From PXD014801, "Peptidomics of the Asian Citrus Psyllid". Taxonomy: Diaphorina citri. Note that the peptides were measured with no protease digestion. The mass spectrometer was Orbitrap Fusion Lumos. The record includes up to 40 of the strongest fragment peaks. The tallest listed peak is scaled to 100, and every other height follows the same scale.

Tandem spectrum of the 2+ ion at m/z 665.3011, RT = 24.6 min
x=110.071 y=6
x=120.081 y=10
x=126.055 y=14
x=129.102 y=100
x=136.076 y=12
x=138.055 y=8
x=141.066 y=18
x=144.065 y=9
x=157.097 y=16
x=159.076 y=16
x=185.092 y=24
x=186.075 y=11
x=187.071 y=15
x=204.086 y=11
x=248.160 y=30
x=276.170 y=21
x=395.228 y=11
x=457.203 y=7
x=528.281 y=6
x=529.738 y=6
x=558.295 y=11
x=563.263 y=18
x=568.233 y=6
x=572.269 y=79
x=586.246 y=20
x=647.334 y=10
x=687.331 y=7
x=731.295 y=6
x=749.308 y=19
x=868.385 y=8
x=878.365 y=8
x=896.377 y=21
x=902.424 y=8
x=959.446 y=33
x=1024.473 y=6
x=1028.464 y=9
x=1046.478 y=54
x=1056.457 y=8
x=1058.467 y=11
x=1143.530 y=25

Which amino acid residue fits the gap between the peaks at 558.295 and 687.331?
Between the peaks lies a gap of 129.036, matching glutamate (E), for which the residue mass is 129.043.

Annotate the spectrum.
{"F immonium": 120.081, "Y immonium": 136.076, "int. PS-CO": 157.097, "a2": 159.076, "int. PS": 185.092, "b2": 187.071, "y2": 248.160, "int. FK": 276.170, "y3": 395.228, "int. PSGSQ": 457.203, "y4": 558.295, "y10-H2O 2+": 563.263, "y10 2+": 572.269, "int. PSGSQE": 586.246, "y5": 687.331, "y7": 902.424, "y8": 959.446, "y9-H2O": 1028.464, "y9": 1046.478, "y10": 1143.530}

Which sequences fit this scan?
ADPSGSQEYFKT (near certain, 99%)

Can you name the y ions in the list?
y2, y3, y4, y5, y7, y8, y9 and y10.

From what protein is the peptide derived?
thioredoxin-dependent peroxiredoxin (LOC103507521, A0A1S4E9G9), residues 182 to 193.